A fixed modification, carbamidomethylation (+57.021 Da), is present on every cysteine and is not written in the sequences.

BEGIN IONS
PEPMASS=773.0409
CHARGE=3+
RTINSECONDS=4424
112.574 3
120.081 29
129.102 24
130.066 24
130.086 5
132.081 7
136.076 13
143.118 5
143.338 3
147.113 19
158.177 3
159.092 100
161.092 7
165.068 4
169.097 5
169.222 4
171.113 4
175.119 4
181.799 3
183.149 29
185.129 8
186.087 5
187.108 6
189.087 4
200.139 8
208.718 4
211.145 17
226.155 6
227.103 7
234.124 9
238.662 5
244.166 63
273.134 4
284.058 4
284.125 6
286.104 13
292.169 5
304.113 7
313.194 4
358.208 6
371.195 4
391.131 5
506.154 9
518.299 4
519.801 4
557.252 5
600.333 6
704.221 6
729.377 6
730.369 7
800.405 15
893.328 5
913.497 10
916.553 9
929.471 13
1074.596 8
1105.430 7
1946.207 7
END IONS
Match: M(ox)QDDITDGVNWLIAEGIADPK [probable, 90%]
Mods: oxidation on M1
Formula: C100H157N25O36S
Precursor error: +2.8 ppm
Explained intensity: 46%
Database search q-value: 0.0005
Protein: Peptidase S9 prolyl oligopeptidase active sitedomain-containing protein (TPE_2272, S6A4T1)
Position in protein: 464-484
Precursor neutral mass: 2316.101 Da
Residues whose order the peaks leave open: M1-D3, I5-N10, W11-L12, G16-D19
Peak assignments: 129.102 y1-H2O; 130.086 y1-NH3; 147.113 y1; 159.092 imm W; 226.155 y2-H2O; 244.166 y2; 284.125 internal ADP; 391.131 b3; 506.154 b4; 600.333 y6; 729.377 y7; 800.405 y8; 913.497 y9; 1105.430 b10

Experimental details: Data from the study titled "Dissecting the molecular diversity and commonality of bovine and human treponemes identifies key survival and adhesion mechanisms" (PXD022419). Experimental condition: organism: Treponema pedis; material: cell pellet. Digestion enzyme: trypsin. Instrument = Q Exactive.